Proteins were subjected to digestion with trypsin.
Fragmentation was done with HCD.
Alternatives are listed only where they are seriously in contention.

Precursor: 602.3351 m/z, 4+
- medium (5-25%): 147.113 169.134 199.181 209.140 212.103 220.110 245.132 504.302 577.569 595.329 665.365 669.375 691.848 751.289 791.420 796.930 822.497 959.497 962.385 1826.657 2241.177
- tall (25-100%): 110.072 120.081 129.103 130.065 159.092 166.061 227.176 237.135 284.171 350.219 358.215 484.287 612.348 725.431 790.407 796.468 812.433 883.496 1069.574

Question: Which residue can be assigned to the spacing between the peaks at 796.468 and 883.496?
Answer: Measured gap 87.028 versus residue mass 87.032: a match to serine (S).

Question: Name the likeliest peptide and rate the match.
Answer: VHIFKPVSVQAMWSALQSLHK
Est. probability: 0.99

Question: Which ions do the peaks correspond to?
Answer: 110.072 [Imm-H], 120.081 [Imm-F], 129.103 [y1-H2O], 147.113 [y1], 159.092 [Imm-W], 209.140 [a2], 237.135 [b2], 284.171 [y2], 350.219 [b3], 484.287 [y4], 504.302 [b9(2+)], 577.569 [y20(4+)], 612.348 [y5], 669.375 [b12(2+)], 691.848 [y12-NH3(2+)], 725.431 [y6], 796.468 [y7], 796.930 [b14-H2O(2+)], 883.496 [y8], 1069.574 [y9]